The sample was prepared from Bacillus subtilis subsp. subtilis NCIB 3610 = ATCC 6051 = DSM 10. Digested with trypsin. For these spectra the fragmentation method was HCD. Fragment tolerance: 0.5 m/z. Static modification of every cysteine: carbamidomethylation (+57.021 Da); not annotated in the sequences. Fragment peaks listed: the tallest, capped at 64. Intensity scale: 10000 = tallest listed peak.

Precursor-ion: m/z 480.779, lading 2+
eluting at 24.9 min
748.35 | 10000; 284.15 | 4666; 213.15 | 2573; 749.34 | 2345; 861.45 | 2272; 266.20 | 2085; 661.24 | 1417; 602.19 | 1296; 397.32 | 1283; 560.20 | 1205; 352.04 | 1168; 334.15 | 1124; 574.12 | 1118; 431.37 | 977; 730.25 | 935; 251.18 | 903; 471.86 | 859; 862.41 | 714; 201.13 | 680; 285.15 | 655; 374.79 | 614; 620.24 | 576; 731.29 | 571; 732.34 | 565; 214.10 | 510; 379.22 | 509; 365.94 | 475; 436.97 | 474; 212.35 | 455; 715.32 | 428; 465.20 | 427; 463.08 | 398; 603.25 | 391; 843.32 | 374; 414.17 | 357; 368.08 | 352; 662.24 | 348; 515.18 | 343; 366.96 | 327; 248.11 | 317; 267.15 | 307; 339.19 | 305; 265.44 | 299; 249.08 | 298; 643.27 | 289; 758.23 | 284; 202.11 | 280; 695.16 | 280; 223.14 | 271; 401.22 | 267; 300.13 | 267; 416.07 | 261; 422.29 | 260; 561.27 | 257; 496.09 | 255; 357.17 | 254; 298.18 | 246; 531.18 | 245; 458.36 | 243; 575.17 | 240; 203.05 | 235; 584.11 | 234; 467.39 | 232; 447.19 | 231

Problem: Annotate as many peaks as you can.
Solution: y2 at 284.15, y3 at 397.32, y4 at 560.20, y5 at 661.24, y6 at 748.35, y7 at 861.45, y7(2+) at 431.37, b2 at 213.15, b3 at 300.13, b4 at 401.22, y2-H2O at 266.20, y3-H2O at 379.22, precursor-H2O(2+) at 471.86, y4 iso1 at 561.27, y5 iso1 at 662.24, y6 iso1 at 749.34, y7 iso1 at 862.41

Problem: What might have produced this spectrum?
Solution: VLSTYLHK (0.99)

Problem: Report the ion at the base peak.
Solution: m/z 748.35, ion y6, the last 6 residues (STYLHK), charge 1+.

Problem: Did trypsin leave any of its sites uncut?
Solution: There are none.